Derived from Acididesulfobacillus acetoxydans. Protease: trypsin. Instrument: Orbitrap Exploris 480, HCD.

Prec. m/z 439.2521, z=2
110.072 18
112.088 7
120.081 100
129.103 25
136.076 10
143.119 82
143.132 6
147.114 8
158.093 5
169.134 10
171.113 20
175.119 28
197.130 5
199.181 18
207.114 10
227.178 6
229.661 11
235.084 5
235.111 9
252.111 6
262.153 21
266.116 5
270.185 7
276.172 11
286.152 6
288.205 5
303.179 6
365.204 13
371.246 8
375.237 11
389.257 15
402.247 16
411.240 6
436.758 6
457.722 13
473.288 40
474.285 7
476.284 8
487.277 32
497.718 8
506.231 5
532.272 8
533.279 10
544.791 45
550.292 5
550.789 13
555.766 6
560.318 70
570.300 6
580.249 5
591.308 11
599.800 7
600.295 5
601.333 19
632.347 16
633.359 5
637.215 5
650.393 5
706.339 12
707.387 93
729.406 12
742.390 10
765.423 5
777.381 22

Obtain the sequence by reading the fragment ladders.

The precursor sits at m/z 439.2521 with charge 2+, so the neutral mass is 876.490 Da.

y series | from C-terminus | start H2O + H+ (19.018):
y1 175.119: +156.101 = R
y2 303.179: +128.060 = Q
y3 402.247: +99.068 = V
y4 473.288: +71.041 = A
y5 560.318: +87.030 = S
y6 707.387: +147.069 = F
The last y ion falls 170.11 short of MH+, which corresponds to a gap (could be A + V, or G + L/I, in either order)

Reading, N- to C-terminus: <170.11>FSAVQR (unresolved stretches are given as masses).

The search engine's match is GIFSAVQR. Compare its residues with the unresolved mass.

Gap 170.11 -> GI (170.106)
Total: 876.482 Da calculated, 876.490 Da from the precursor.

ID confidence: confident, 99%
Peaks accounted for:
112.088  imm. R-NH3
120.081  imm. F
143.119  a2
158.093  y1-NH3
171.113  b2
175.119  y1
207.114  internal FS-CO
235.111  internal FS
286.152  y2-NH3
303.179  y2
402.247  y3
473.288  y4
560.318  y5
707.387  y6
Likely interfering peptide: FKLPAAVNHADDTLSR, 4+, precursor 439.49. Ions: y2 262.153, b2 276.172, y3 375.237, b3 389.257, y4 476.284, y5 591.308, y6 706.339, y7 777.381